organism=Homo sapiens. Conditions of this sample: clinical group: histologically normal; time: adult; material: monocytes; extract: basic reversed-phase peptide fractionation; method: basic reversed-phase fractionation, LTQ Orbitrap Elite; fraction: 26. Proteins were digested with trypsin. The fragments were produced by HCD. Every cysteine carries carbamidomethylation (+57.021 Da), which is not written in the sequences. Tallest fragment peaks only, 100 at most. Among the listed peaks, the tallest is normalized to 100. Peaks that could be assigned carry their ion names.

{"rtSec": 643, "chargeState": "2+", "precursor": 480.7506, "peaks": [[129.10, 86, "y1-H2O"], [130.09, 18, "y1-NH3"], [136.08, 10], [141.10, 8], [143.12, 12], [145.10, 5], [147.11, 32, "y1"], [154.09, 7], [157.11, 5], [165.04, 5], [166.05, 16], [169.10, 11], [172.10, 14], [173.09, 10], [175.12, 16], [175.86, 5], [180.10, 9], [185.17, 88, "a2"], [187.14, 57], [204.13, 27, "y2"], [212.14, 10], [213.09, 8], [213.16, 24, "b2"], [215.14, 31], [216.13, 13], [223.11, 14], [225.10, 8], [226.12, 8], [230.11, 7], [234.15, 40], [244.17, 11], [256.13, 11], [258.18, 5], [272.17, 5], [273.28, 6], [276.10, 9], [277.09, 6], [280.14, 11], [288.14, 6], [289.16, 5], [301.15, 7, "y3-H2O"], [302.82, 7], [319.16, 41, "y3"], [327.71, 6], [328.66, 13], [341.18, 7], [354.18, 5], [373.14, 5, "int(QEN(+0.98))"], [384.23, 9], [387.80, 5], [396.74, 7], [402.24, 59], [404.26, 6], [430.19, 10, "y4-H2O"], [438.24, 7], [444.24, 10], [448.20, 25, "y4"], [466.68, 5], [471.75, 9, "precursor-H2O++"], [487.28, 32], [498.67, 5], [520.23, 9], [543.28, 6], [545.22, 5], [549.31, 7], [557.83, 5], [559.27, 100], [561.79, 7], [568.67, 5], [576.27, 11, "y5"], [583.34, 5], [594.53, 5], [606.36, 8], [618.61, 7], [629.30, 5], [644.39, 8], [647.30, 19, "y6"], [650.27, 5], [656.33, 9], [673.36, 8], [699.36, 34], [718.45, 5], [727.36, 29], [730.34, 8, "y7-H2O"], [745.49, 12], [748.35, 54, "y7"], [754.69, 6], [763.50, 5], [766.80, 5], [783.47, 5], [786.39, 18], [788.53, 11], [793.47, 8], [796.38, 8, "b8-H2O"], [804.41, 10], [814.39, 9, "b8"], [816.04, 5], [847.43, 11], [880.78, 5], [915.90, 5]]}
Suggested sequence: IVTAQEN(+0.98)GK
Probability: 90%
Alternative assignments: nothing close
Modified residues: deamidation on N7 | Chemical formula: C40H69N11O16 | Calculated monoisotopic mass: 959.4924 Da | Error: -6.0 ppm | Bonds covered: 7 of 8 | Source protein: WD repeat-containing protein 44 (WDR44, Q5JSH3) | Neutral mass: 959.487 Da